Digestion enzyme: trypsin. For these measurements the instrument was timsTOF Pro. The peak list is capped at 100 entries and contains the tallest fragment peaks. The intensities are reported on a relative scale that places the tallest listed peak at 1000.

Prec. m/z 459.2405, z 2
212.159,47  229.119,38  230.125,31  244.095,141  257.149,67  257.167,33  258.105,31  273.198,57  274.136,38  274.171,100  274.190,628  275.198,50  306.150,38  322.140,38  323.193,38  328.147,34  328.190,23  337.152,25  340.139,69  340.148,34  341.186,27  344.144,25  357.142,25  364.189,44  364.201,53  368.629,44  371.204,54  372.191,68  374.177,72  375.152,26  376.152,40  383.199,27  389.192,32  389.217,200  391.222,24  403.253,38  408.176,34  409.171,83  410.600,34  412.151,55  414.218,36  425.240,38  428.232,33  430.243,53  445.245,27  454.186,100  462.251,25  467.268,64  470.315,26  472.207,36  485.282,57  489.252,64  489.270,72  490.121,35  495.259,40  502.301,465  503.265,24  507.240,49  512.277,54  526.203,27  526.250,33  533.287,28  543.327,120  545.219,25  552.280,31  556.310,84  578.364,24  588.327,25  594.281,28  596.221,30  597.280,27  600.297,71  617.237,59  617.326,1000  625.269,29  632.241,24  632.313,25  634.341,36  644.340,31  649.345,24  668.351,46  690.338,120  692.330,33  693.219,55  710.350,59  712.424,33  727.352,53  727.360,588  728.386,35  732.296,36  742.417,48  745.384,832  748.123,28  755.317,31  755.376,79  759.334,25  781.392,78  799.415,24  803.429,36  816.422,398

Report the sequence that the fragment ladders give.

Given a precursor m/z of 459.2405 and a charge of 2+, the neutral mass equals 916.466 Da.

The y ladder begins at 19.018 (water plus a proton) and is read from the C-terminus:
y2 274.190: +255.172 = tentatively R + V, order unknown
y3 389.217: +115.027 = D
y4 502.301: +113.084 = L/I
y5 617.326: +115.025 = D
y6 745.384: +128.058 = Q
y7 816.422: +71.038 = A
Delta (MH+ - last y): 101.05 = T

The steps fix TAQDLD(255.172 Da), where a mass stands for residues that they leave open. I and L are not distinguished.

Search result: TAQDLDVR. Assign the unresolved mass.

255.172: VR, 255.170 by calculation
The whole peptide comes to 916.461 Da, against 916.466 measured.

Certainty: 0.99
Fragment assignments: 617.326: y5 | 745.384: y6 | 274.190: y2 | 502.301: y4 | 816.422: y7 | 389.217: y3 | 244.095: int. QD | 600.297: y5-NH3 | 372.191: y3-NH3 | 371.204: y3-H2O | 364.189: y6-H2O(2+) | 229.119: int. DL | 472.207: int. QDLD | 344.144: int. DLD | 328.190: int. LDV